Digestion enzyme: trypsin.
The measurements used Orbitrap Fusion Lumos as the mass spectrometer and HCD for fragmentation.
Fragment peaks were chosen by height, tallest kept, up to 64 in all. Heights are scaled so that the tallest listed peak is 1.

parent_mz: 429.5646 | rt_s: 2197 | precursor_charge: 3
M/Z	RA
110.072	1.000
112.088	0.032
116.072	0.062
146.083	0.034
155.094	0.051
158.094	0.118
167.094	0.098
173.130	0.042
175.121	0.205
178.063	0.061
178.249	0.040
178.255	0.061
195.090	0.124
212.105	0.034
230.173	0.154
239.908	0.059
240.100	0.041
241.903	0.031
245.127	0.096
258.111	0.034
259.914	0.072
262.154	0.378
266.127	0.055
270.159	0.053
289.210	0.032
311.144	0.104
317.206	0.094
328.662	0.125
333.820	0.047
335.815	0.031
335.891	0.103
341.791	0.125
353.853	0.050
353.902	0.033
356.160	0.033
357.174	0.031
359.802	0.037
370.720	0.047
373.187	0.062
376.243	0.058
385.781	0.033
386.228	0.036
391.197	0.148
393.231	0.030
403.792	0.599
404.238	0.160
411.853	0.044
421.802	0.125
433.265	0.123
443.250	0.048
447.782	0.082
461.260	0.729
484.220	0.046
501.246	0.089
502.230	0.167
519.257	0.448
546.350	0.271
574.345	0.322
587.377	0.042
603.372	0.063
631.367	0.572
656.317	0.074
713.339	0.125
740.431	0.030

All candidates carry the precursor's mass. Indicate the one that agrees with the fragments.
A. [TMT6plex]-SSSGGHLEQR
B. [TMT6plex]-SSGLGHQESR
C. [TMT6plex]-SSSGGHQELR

B fits best. Series b and y, matched ions: 3 for A, 13 for B and 3 for C.

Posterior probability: 0.99
Fragment ions: 110.072 imm. H, 112.088 imm. R-NH3, 158.094 y1-NH3, 167.094 int GH-CO, 175.121 y1, 195.090 int GH, 230.173 intact tag, 240.100 int QE-H2O, 245.127 y2-NH3, 258.111 int QE, 262.154 y2, 266.127 int HQ, 289.210 a1, 317.206 b1, 328.662 y5 2+, 357.174 y6 2+, 373.187 y3-H2O, 376.243 a2, 386.228 b2-H2O, 391.197 y3, 404.238 b2, 433.265 a3, 443.250 b3-H2O, 461.260 b3, 501.246 y4-H2O, 502.230 y4-NH3, 519.257 y4, 546.350 a4, 574.345 b4, 603.372 a5, 631.367 b5, 656.317 y5, 713.339 y6